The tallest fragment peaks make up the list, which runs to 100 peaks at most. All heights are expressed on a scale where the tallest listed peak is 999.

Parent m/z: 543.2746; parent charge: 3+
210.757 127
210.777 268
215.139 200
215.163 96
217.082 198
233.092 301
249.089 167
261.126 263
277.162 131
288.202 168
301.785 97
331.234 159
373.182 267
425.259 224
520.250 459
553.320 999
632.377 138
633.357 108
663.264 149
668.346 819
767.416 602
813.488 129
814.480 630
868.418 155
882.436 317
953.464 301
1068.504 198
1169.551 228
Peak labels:
  288.202 y2
  425.259 y3
  553.320 y5
  277.162 y5^2
  668.346 y6
  767.416 y7
  882.436 y8
  1068.504 y10
  1169.551 y11
  217.082 internal TD
  249.089 internal M(+15.99)T
Suggested sequence: IVVM(+15.99)TDADVDGAHIR [secure]
Mods: oxidation on M4; Calculated monoisotopic mass: 1626.8036 Da; Matched intensity: 51%; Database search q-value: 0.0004; Protein: DNA topoisomerase (ATP-hydrolyzing) (gyrB, A0ABT6EZ42); Neutral mass: 1626.802 Da; Residues the ladder does not order: I1-M4, D6-A7, G11-A12, I14-R15

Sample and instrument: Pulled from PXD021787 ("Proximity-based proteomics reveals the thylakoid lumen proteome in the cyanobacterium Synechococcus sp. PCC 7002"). The study covers Synechococcus sp. and Picosynechococcus sp. PCC 7002. The sample: strain: PCC 7002; material: cells; medium: A+ medium, 37 °C, continuous light; treatment: biotin-phenol 2.5 mM 30 min then H2O2 10 mM 1 min (APEX2 labelling); extract: streptavidin enrichment of biotinylated proteins, on-bead trypsin digest. Digestion was done with trypsin. The experiment used Q Exactive HF-X as its mass spectrometer. Processing: isotope clusters collapsed and converted to charge 1; other peaks left as measured.